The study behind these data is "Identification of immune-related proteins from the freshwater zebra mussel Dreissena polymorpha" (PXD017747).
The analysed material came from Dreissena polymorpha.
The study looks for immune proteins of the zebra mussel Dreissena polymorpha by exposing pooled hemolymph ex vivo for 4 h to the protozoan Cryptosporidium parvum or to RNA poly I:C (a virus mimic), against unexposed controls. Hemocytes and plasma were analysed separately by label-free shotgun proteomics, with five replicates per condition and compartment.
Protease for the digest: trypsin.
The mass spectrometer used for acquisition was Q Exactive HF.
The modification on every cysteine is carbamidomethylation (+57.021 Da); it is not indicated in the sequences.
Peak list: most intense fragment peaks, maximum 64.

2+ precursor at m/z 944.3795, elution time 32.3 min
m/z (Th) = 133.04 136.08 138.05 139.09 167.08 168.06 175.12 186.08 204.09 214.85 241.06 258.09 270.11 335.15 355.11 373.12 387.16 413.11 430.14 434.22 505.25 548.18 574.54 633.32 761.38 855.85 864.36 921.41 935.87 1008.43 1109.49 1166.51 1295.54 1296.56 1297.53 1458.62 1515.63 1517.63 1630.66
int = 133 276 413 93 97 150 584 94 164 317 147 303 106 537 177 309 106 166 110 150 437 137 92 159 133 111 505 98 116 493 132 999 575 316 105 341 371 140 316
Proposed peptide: CPN(deam)GYEGTSCQQAVCR
Certainty: near certain
PTMs: deamidation on N3; Monoisotopic mass: 1886.7346 Da; Error: +5.2 ppm; Share of listed intensity explained: 76%; Backbone bonds with an ion: 15 of 15; Precursor neutral mass: 1886.744 Da; Residues the ladder does not order: none
Interpreted peaks:
ion	m/z
a1	133.04
imm(Y)	136.08
y1	175.12
b2	258.09
int PN(deam)G	270.11
y2	335.15
b3-H2O	355.11
b3	373.12
b4-NH3	413.11
b4	430.14
y3	434.22
y4	505.25
y5	633.32
y6	761.38
y15-NH3 2+	855.85
y15 2+	864.36
y7	921.41
prec-NH3 2+	935.87
y8	1008.43
y9	1109.49
y10	1166.51
y11	1295.54
y12	1458.62
y13	1515.63
y14	1630.66